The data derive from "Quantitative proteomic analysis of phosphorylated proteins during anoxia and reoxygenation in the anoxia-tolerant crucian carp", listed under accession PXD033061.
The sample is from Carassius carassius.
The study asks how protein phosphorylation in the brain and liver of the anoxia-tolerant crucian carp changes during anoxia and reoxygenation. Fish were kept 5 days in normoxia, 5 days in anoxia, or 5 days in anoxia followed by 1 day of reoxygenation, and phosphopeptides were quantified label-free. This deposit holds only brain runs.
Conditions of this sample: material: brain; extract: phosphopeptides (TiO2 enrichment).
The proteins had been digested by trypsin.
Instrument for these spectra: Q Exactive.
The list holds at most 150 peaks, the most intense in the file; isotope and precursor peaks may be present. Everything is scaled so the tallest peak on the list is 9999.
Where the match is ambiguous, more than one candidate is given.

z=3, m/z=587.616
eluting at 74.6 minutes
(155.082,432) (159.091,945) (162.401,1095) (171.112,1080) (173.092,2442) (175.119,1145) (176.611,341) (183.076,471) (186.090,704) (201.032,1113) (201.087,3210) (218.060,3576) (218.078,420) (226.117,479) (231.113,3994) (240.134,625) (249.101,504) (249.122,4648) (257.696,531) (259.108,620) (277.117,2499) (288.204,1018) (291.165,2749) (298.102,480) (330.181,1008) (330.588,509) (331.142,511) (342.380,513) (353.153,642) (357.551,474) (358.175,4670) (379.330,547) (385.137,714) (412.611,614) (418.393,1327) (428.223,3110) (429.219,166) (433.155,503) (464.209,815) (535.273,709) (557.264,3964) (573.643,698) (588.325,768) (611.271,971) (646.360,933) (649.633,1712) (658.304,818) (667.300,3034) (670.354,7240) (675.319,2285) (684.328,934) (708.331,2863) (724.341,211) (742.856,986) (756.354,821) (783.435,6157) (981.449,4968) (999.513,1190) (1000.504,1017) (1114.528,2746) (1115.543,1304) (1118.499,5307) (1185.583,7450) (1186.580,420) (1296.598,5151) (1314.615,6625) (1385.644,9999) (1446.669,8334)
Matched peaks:
* 171.11 = internal VA
* 173.09 = internal AE-CO
* 183.08 = internal AE-H2O
* 201.09 = internal AE
* 249.12 = a2
* 259.11 = b2-H2O
* 277.12 = b2
* 291.17 = y3
* 358.18 = b3-H2O
* 428.22 = y4
* 429.22 = b4-H2O
* 557.26 = y5
* 670.35 = y6
* 684.33 = y13-H2O++
* 742.86 = y14++
* 783.44 = y7
* 999.51 = y9
* 1114.53 = y10
* 1185.58 = y11
* 1186.58 = y11 M+1
* 1296.60 = y12-H2O
* 1314.62 = y12
* 1385.64 = y13
Candidate: EFVAEADSEILEHSGK
P(correct): 99%
Modified residues: none | Calculated mass: 1759.8265 Da | Matched intensity: 56% | Bonds covered: 11 of 15 | Protein match: DNA helicase (LOC113113384, A0A6P6QSL2) | Position in protein: 1576-1591